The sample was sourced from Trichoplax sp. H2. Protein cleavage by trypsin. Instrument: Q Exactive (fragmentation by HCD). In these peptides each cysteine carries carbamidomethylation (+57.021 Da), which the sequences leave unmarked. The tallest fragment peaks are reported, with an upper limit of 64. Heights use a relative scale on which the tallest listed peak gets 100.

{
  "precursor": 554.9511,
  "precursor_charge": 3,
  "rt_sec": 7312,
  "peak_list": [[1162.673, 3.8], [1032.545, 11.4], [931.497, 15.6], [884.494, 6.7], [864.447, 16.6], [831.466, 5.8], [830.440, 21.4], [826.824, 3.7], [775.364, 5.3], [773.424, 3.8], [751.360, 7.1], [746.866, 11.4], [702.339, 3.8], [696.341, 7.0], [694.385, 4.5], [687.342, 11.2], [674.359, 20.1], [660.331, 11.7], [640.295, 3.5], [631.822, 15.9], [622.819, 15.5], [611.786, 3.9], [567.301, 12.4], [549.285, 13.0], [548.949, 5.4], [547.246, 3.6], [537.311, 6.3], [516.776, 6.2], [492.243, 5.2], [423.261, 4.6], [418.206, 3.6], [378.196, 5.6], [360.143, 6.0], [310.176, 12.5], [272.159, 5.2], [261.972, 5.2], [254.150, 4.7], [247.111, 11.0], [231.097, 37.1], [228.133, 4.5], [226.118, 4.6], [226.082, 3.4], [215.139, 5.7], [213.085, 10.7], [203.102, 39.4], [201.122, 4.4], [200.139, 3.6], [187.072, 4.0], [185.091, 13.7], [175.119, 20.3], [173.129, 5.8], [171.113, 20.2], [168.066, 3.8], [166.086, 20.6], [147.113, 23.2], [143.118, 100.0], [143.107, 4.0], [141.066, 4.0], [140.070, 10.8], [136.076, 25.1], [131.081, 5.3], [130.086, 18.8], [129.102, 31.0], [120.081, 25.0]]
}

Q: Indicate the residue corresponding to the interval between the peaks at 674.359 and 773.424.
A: The match is valine (V): gap 99.065, residue mass 99.068.

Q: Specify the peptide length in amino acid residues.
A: It has 15 residues.

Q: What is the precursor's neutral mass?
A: 1661.831 Da, which is the difference m/z − 1.00728 multiplied by 3.

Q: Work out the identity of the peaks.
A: 143.118 -> a2, 203.102 -> internal-TT, 231.097 -> internal-TE, 129.102 -> y1-H2O, 136.076 -> imm Y, 147.113 -> y1, 171.113 -> b2, 674.359 -> y5, 130.086 -> y1-NH3, 631.822 -> y11++, 931.497 -> y8, 622.819 -> y11-H2O++, 185.091 -> internal-TT-H2O, 310.176 -> y2, 567.301 -> y10++, 1032.545 -> y9, 746.866 -> y13++, 687.342 -> y12-H2O++, 213.085 -> internal-TE-H2O, 696.341 -> y12++, 516.776 -> y9++, 215.139 -> internal-LT, 548.949 -> parent-H2O+++, 272.159 -> b3, 254.150 -> b3-H2O, 423.261 -> y3, 228.133 -> internal-NL, 611.786 -> b12-H2O++, 773.424 -> y6, 200.139 -> internal-NL-CO

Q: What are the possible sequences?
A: GLTEETTTGVHNLYK
Assignment confidence: confident, 99%

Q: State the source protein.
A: Adenosylhomocysteinase (TRIADDRAFT_63278, B3RVD8, Trichoplax adhaerens), residues 153 to 167.

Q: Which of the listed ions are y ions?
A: y1, y2, y3, y5, y6, y8, y9, y10, y11, y12 and y13.